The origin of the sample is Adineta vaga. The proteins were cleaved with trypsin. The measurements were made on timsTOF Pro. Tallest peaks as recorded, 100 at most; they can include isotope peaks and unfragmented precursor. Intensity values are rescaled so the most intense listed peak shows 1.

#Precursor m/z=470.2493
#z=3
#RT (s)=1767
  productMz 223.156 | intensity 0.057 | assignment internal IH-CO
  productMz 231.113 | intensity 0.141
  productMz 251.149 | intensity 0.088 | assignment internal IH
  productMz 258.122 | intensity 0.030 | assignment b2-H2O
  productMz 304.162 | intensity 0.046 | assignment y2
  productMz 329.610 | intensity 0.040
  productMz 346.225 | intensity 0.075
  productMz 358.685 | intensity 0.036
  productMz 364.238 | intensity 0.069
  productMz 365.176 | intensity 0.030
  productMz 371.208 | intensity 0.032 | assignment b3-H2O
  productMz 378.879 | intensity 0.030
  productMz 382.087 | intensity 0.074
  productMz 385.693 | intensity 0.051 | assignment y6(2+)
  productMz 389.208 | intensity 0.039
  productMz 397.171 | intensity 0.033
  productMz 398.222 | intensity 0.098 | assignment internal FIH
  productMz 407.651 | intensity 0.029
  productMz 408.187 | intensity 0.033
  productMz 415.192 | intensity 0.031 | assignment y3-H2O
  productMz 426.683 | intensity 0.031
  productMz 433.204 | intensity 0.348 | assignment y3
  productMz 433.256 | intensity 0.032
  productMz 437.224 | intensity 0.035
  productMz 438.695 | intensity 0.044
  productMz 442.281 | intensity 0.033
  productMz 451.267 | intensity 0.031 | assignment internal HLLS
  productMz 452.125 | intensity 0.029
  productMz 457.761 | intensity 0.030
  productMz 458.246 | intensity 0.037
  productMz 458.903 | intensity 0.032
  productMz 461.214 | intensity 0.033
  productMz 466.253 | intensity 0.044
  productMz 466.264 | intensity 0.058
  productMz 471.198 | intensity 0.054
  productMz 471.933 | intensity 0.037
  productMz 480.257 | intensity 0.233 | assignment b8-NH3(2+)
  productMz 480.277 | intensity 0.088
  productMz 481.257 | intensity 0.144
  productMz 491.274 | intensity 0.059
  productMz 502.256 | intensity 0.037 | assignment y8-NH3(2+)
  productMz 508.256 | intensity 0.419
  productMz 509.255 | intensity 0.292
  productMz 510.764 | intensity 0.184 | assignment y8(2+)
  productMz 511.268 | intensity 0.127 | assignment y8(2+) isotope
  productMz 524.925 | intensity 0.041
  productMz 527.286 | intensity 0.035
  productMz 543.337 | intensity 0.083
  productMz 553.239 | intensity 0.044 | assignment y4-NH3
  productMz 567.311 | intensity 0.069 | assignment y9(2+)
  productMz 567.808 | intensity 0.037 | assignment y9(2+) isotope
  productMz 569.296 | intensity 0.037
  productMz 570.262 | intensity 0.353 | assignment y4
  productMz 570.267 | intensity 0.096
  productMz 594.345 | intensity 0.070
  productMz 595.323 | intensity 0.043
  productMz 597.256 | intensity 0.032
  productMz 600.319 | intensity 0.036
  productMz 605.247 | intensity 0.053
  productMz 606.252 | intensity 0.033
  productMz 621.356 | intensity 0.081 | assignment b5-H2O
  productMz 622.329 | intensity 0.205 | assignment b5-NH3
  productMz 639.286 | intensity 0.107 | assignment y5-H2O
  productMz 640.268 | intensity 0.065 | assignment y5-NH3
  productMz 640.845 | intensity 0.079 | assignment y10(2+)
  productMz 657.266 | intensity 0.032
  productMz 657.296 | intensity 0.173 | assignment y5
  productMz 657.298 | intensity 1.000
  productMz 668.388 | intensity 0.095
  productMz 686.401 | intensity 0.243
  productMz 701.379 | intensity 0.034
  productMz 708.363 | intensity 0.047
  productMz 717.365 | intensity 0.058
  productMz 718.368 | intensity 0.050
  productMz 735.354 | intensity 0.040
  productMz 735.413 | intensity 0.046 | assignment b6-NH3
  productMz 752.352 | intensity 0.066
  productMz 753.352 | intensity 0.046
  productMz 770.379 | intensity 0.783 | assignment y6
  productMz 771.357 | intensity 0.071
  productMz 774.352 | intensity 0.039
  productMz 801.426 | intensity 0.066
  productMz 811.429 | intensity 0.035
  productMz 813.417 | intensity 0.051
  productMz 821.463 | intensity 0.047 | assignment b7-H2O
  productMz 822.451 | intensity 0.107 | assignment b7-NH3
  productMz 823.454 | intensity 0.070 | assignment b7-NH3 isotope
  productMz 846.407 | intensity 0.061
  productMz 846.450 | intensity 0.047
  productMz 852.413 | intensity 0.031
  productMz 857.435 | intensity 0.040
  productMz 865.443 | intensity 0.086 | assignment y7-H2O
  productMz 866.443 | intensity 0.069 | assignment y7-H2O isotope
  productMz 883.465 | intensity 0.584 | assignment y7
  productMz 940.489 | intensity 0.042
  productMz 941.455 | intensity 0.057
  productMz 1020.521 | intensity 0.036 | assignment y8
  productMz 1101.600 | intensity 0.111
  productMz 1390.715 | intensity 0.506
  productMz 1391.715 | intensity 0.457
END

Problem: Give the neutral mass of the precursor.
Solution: (m/z − 1.00728) × 3 = 1407.726 Da.

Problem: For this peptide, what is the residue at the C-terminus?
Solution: Arginine (R)

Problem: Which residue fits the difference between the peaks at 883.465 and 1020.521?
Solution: The spacing comes out at 137.056. That corresponds to histidine (H), residue mass 137.059.

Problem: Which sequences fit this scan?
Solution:
1. QFIHLLSHEER: firm

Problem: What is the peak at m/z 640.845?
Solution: Identity of m/z 640.845: y10(2+) - the last 10 residues (FIHLLSHEER), charge 2+.